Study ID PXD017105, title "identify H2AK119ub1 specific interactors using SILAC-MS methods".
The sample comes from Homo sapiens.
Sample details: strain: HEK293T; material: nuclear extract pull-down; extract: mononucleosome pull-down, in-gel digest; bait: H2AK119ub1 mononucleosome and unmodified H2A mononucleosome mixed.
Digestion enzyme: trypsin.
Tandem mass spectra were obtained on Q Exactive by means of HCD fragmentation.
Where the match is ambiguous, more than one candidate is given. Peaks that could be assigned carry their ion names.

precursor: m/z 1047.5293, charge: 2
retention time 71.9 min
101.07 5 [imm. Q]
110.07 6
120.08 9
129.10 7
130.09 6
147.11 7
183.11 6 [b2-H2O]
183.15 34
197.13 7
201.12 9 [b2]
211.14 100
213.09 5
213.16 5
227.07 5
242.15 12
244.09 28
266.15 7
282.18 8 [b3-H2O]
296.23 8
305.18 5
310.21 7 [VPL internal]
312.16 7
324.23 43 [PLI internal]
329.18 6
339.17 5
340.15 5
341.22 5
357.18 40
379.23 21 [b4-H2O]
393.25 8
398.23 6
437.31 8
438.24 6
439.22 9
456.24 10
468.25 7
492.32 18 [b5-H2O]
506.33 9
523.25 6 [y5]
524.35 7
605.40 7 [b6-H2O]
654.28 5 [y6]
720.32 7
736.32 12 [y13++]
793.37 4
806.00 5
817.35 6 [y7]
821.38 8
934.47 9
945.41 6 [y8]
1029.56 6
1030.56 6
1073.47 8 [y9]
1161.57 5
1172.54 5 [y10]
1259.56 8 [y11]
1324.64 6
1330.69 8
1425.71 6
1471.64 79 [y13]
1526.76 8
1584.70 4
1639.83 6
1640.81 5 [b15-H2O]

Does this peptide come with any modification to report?
No, none.

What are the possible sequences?
ISVPLIPDSVQQYMSSSSR, secure

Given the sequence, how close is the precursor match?
Referenced to the computed m/z of 1047.5304, the error is -1.1 ppm.

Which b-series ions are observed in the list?
b2.

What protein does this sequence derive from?
5' exonuclease Apollo (DCLRE1B, Q9H816), residues 314 to 332.